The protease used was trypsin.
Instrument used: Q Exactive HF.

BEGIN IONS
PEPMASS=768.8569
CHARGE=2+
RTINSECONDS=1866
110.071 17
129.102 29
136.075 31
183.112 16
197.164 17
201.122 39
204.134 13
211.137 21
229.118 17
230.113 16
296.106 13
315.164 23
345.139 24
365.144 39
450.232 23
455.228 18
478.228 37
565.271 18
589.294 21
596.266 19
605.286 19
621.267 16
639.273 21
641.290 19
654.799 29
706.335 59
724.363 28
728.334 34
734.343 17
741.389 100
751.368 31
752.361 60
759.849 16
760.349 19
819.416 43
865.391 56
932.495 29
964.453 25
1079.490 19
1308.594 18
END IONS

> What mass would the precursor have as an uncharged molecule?
By the relation M = (m/z − 1.00728) × 2, M is 1535.699 Da.

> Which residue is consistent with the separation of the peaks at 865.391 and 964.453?
That is a gap of 99.062, so it matches valine (V) (residue mass 99.068).

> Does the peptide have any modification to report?
No modification to report.

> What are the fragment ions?
565.271 [y4], 728.334 [y5], 865.391 [y6], 964.453 [y7], 1079.490 [y8], 1308.594 [y10], 654.799 [y10++], 229.118 [b2], 201.122 [a2], 759.849 [precursor-H2O++], 760.349 [precursor-NH3++], 345.139 [int(TQD)], 110.071 [imm H], 136.075 [imm Y]

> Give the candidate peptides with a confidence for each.
EVTQDVHYENFR
Chance of being right: 99%

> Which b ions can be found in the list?
b2.

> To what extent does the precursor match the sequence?
The m/z calculates to 768.8575, so the error is -0.8 ppm.